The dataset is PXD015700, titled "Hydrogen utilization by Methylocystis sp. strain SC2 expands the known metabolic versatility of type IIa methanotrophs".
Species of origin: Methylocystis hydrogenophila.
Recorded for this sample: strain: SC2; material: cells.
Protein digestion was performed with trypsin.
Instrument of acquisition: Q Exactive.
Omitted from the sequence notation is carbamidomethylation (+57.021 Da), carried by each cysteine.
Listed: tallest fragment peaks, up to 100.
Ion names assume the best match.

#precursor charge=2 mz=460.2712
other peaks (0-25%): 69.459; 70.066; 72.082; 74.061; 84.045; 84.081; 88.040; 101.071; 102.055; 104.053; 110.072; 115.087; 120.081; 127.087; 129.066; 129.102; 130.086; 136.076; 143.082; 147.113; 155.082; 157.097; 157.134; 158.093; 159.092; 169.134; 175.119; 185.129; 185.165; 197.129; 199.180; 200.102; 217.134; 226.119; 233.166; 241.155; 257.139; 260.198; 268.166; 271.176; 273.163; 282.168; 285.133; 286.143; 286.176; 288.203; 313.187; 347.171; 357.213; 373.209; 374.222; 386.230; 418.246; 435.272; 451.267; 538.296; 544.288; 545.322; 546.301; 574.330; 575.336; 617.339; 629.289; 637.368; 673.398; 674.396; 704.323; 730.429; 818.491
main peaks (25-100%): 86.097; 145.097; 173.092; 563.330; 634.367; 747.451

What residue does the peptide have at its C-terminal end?
R (arginine).

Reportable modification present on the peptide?
No, nothing to report.

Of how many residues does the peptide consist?
8 residues long.

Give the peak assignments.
{"y1 +R": 175.119, "y2 +L": 288.203, "y3 +F": 435.272, "y4 +Q": 563.330, "y4^2": 282.168, "y5 +A": 634.367, "y6 +L": 747.451, "y7 +A": 818.491, "b2 +TA": 173.092, "b3 +L": 286.176, "b4 +A": 357.213, "y1-17": 158.093, "y2-17": 271.176, "y3-17": 418.246, "y4-18": 545.322, "y4-17": 546.301, "y5-17": 617.339, "y6-17": 730.429, "b2-18": 155.082, "b3-18": 268.166, "a1": 74.061, "a2": 145.097, "p-18^2": 451.267, "int(AL-28)": 157.134, "int(AL)": 185.129, "int(AQ)": 200.102, "int(LAQ)": 313.187, "int(AQF)": 347.171, "imm. Q-17": 84.045, "imm. L/I": 86.097, "imm. Q": 101.071, "imm. F": 120.081}

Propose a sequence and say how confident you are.
- TALAQFLR 0.99

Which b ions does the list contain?
b2, b3 and b4.

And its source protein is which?
rRNA methylase (F7D13_01020, A0ABX6EDG4, Methylocystis rosea), residues 190 to 197; the same sequence is also encoded elsewhere (other genes: 1).